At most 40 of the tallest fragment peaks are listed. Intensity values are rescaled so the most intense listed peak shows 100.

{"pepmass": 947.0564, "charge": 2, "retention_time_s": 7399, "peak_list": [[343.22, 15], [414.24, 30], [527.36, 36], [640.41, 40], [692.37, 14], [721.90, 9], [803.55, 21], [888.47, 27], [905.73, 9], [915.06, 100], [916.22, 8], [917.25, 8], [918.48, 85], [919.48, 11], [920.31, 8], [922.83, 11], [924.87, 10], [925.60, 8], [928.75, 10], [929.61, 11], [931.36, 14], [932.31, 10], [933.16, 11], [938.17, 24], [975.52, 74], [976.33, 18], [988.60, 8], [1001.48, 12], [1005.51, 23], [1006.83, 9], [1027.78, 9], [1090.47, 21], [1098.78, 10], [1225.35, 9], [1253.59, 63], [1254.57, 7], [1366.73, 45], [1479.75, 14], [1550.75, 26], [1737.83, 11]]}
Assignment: (+229.16)-IAIIYDSPVTNTK(+229.16) (almost certain, 99%)
Mods: a TMT 6/10/11-plex tag on the N-terminus and a TMT 6/10/11-plex tag on K13; Molecular formula: C81[13C]8H147N17[15N]2O25; Calculated monoisotopic mass: 1892.1025 Da; Intensity explained: 67%; Bonds covered: 8 of 12; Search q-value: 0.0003; Species: Homo sapiens; Precursor neutral mass: 1892.098 Da; Order not shown by the fragments: P8-V9, T10-K13
Labelled peaks: y4 = 692.37, y6 +PV = 888.47, y7 +S = 975.52, y8 +D = 1090.47, y9 +Y = 1253.59, y10 +I = 1366.73, y11 +I = 1479.75, y12 +A = 1550.75, b1 +(+229.16)-I = 343.22, b2 +A = 414.24, b3 +I = 527.36, b4 +I = 640.41, b5 +Y = 803.55, b6 +D = 918.48, b7 +S = 1005.51, prec-H2O^2+ = 938.17, b6 13C = 919.48, y7 13C = 976.33, y9 13C = 1254.57

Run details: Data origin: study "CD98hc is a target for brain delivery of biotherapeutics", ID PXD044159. Sample: Homo sapiens. Proteins were subjected to digestion with trypsin. Note that the data were acquired on Orbitrap Fusion with CID fragmentation. Fragment masses are of low resolution, good to about 0.5 m/z.